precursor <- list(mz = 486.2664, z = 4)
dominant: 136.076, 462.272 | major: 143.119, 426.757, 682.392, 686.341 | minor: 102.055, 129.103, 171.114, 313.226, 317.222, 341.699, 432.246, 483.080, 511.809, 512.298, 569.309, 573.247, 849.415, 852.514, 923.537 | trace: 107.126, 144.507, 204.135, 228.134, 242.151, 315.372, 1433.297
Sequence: LKDAEEYAVAGLLHDLGK - 99%
Modifications: none | Elemental formula: C87H140N22O28 | Theoretical neutral mass: 1941.0207 Da | Matched intensity: 88% | Backbone bonds with an ion: 10 of 17 | Residues whose order the peaks leave open: L1-E6, G11-L12, G17-K18
Matched peaks:
102.055 → imm. E
129.103 → y1-H2O
136.076 → imm. Y
143.119 → internal AV-CO
171.114 → internal AV
204.135 → y2
228.134 → y6^3+
242.151 → internal AVA
317.222 → y3
341.699 → y6^2+
426.757 → y8^2+
432.246 → y4
462.272 → y9^2+
511.809 → y10^2+
569.309 → y5
682.392 → y6
686.341 → b6
849.415 → b7
852.514 → y8
923.537 → y9

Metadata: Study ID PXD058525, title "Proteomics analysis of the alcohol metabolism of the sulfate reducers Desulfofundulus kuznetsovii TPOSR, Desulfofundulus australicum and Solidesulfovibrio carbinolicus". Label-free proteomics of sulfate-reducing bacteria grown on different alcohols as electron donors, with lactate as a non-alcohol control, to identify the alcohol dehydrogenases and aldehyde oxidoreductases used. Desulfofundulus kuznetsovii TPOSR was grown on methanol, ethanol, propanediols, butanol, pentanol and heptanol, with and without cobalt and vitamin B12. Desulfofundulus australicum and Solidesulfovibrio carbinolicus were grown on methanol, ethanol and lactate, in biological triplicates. The protease here was trypsin. The mass spectrometer used was Orbitrap Exploris 480, with HCD as the fragmentation method.